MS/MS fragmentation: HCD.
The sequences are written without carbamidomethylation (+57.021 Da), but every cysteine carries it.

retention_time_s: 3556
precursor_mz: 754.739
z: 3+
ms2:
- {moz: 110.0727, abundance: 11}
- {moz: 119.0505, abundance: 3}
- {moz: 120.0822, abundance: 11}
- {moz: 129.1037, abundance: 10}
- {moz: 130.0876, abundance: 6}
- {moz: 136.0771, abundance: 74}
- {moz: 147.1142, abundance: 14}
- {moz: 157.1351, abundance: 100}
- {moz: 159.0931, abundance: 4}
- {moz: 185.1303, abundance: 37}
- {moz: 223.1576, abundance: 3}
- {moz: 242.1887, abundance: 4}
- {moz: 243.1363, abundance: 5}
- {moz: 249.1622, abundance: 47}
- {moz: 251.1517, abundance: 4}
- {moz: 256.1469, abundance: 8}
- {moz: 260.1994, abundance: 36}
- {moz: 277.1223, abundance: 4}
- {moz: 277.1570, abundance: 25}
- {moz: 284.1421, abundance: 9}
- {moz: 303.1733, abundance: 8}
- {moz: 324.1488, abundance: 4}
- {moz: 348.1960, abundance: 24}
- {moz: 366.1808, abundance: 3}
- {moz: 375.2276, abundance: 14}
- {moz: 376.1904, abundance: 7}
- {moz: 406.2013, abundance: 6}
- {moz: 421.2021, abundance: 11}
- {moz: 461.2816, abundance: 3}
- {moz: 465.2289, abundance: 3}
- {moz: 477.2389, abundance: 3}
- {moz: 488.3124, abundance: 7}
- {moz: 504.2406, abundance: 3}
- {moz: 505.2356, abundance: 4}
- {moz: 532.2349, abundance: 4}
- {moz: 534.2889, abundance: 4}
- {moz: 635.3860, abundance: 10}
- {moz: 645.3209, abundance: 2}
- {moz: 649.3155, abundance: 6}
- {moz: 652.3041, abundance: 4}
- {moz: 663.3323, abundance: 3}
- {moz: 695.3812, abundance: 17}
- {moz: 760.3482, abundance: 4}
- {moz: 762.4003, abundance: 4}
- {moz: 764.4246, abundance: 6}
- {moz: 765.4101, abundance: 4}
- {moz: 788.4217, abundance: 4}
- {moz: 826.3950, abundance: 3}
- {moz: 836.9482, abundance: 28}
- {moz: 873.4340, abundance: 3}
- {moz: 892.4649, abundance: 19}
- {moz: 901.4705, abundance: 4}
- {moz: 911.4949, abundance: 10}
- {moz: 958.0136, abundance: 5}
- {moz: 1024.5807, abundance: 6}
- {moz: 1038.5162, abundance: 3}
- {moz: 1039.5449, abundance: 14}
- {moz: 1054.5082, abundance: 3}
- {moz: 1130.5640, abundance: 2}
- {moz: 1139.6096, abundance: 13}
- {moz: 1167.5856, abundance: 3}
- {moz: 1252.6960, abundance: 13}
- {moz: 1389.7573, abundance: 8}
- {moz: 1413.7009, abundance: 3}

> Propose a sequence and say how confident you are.
AIYLEPWHLDIFEFLDLK
Match confidence: 99%
Other candidates: -

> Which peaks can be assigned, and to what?
mz,ion
147.11,y_1 +K
260.20,y_2 +L
375.23,y_3 +D
488.31,y_4 +L
635.39,y_5 +F
764.42,y_6 +E
911.49,y_7 +F
1024.58,y_8 +I
1139.61,y_9 +D
1252.70,y_10 +L
1389.76,y_11 +H
695.38,y_11 2+
788.42,y_12 2+ +W
836.95,y_13 2+ +P
901.47,y_14 2+ +E
958.01,y_15 2+ +L
1039.54,y_16 2+ +Y
185.13,b_2 +AI
348.20,b_3 +Y
461.28,b_4 +L
129.10,y_1-H2O
130.09,y_1-NH3
242.19,y_2-H2O
892.46,y_14-H2O 2+
157.14,a_2
223.16,internal-HL-CO
243.14,internal-LE
249.16,internal-IY-CO
251.15,internal-HL
256.15,internal-PW-CO
277.12,internal-FE
277.16,internal-IY
284.14,internal-PW
324.15,internal-WH
366.18,internal-HLD
376.19,internal-DIF
406.20,internal-YLE
421.20,internal-PWH
505.24,internal-DIFE
534.29,internal-PWHL
649.32,internal-PWHLD
762.40,internal-PWHLDI
110.07,imm(H)
120.08,imm(F)
136.08,imm(Y)
159.09,imm(W)

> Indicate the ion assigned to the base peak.
Ion: a_2. m/z: 157.1351. Corresponds to the first 2 residues (AI), charge 1+, minus CO.

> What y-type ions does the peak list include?
y1, y2, y3, y4, y5, y6, y7, y8, y9, y10, y11, y12, y13, y14, y15 and y16.

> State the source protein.
Ribonucleoside-diphosphate reductase large subunit (RRM1, P23921), residues 298 to 315.

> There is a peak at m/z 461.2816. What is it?
It is b_4 at m/z 461.2816: the first 4 residues (AIYL), charge 1+.